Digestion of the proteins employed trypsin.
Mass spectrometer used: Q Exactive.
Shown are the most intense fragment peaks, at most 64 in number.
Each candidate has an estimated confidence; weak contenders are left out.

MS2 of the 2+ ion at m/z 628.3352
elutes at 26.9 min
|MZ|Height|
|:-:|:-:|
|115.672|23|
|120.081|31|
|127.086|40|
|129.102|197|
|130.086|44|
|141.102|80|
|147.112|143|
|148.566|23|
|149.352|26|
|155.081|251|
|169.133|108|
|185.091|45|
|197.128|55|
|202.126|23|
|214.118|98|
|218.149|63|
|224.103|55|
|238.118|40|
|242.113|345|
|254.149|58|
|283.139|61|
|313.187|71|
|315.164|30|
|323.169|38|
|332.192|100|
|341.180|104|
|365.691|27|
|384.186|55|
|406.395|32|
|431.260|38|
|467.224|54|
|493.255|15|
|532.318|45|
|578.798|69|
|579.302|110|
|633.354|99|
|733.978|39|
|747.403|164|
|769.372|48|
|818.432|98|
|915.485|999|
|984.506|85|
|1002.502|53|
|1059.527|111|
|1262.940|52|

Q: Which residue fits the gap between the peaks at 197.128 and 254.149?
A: The spacing of 57.021 matches glycine (G), whose residue mass is 57.021.

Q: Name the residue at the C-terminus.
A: Lysine (K)

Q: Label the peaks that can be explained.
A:
ion	m/z
y9	915.485
internal PGS	242.113
internal PG	155.081
y1-H2O	129.102
y7	747.403
y1	147.112
a2	169.133
b4	341.180
y3	332.192
y6	633.354
y8	818.432
internal VN	214.118
y10-H2O	984.506
a4	313.187
y12++	578.798
y2	218.149
internal PAN	283.139
b3	254.149
b2	197.128
internal PANT	384.186
internal PGS-H2O	224.103
internal SP	185.091
y1-NH3	130.086
internal PG-CO	127.086
y4	431.260
b4-H2O	323.169
y3-NH3	315.164
y7-NH3++	365.691

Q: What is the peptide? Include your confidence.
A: VPGSPANTTVNAK [secure, 99%]